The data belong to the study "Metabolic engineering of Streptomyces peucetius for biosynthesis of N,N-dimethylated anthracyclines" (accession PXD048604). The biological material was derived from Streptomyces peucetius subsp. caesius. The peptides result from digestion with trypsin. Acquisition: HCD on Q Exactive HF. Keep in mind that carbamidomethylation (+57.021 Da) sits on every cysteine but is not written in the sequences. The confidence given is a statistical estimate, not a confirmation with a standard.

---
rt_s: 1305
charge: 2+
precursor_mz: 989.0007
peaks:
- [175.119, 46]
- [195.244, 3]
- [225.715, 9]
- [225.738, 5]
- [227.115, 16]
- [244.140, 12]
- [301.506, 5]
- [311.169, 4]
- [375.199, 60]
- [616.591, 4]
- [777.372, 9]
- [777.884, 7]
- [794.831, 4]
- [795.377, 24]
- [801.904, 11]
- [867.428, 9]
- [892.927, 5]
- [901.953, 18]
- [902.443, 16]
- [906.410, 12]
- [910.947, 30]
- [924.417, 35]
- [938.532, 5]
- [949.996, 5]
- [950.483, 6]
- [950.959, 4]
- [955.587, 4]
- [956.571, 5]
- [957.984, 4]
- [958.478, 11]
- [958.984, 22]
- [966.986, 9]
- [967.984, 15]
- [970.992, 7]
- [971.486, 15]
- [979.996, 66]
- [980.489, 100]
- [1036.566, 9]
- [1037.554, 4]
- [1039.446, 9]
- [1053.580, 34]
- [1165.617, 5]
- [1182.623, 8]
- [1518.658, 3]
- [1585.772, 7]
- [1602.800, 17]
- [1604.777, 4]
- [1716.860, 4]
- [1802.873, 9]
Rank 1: SRPIINTRDEPHADAER [90%]
Modifications: none
Molecular formula: C81H133N29O29
Monoisotopic mass: 1975.9824 Da
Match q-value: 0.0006
Protein: Pup--protein ligase (pafA, A0ABY6I4L8)
Residues: 186-202
Neutral mass: 1975.987 Da
Stretches of unproven order: S1-R2, P3-R8, P11-D14, A15-E16
Peak identities:
precursor-NH3++ 980.489
precursor-H2O++ 979.996
y3 375.199
y1 175.119
y8 924.417
b9 1053.580
y7 795.377
b14 1602.800
b2-NH3 227.115
y8-H2O 906.410
b2 244.140
b14++ 801.904
y7-H2O 777.372
y15++ 867.428
y9 1039.446
b16 1802.873
b10 1182.623
b14-NH3 1585.772